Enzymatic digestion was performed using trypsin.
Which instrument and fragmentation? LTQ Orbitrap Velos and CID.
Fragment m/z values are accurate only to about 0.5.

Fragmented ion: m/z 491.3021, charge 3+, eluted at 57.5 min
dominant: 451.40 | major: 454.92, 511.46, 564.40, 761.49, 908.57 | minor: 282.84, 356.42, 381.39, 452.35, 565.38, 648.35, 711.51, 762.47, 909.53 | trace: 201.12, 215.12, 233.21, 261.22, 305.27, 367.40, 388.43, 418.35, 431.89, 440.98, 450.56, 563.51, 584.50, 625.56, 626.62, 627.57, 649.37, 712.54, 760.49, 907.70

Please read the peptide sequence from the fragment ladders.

The neutral mass calculated from the precursor m/z 491.3021 and charge 3+ is 1470.884 Da.

Start at 19.018 (water plus a proton) and follow the y series from the C-terminus:
y1 451.40: +432.38 = K(+304.21)
y2 564.40: +113.00 = L/I
y3 711.51: +147.11 = F
Difference between MH+ and the last y ion: 760.38 = an unread stretch

b ladder (N-terminus first), start = proton (1.007):
b1 418.35: +417.34 = L/I with the terminal +304.21
b3 648.35: +230.00 = a gap that may be D + D, or E + T, or M + V (this step gives no order)
b4 761.49: +113.14 = L/I
b5 908.57: +147.08 = F
MH+ minus water minus the last b ion: 545.31 = a gap that may be K(+304.21) + L/I (this step gives no order)

What the steps support is (+304.21)-L(230.00 Da)LFLK(+304.21); they leave the rest open. I and L are not distinguished.

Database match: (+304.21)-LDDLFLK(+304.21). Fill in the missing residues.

DD accounts for the 230.00 gap (calc. 230.054).
The peptide's calculated mass is 1470.891 Da.

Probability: 98%
Fragment ions:
282.84  y2^2
356.42  y3^2
381.39  b4^2
418.35  b1
451.40  y1
452.35  y1 iso1
454.92  b5^2
511.46  b6^2
564.40  y2
565.38  y2 iso1
648.35  b3
649.37  b3 iso1
711.51  y3
712.54  y3 iso1
761.49  b4
762.47  b4 iso1
908.57  b5
909.53  b5 iso1